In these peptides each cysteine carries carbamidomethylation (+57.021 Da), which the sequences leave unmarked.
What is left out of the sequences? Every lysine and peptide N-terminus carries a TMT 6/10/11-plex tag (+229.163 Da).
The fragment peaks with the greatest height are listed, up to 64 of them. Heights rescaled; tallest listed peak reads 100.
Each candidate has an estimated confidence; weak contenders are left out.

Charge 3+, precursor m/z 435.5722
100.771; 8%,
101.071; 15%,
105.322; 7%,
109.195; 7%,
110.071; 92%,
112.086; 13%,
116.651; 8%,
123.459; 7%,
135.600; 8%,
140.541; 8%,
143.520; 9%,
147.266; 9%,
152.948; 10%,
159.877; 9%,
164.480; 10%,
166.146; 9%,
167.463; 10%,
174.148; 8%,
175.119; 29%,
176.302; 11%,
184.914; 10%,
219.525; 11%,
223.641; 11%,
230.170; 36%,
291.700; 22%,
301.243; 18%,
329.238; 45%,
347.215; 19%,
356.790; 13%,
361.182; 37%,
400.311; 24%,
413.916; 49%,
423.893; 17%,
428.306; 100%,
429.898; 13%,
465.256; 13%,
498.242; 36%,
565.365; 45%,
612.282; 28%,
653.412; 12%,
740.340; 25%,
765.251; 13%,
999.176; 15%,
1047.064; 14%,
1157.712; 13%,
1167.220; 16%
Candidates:
1. VVHQNHGER 99%
Elemental formula: C52[13C]4H90N19[15N]O16
Error: -0.0 ppm
Intensity explained: 61%
Cleavages seen: 7 of 8
Organism: Felis catus
Peaks accounted for:
y(1)	175.119
y(3)	361.182
y(4)	498.242
y(5)	612.282
y(6)	740.340
b(1)	329.238
b(2)	428.306
b(3)	565.365
b(4)++	347.215
a(1)	301.243
a(2)	400.311
precursor-NH3+++	429.898
imm Q	101.071
imm H	110.071
imm R-NH3	112.086
whole tag	230.170

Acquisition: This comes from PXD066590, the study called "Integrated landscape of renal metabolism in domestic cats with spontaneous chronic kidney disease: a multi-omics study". The analysed material came from Felis catus. Conditions of this sample: material: kidney cortex. Digestion protease: trypsin. What were the spectra measured on? Orbitrap Fusion Lumos.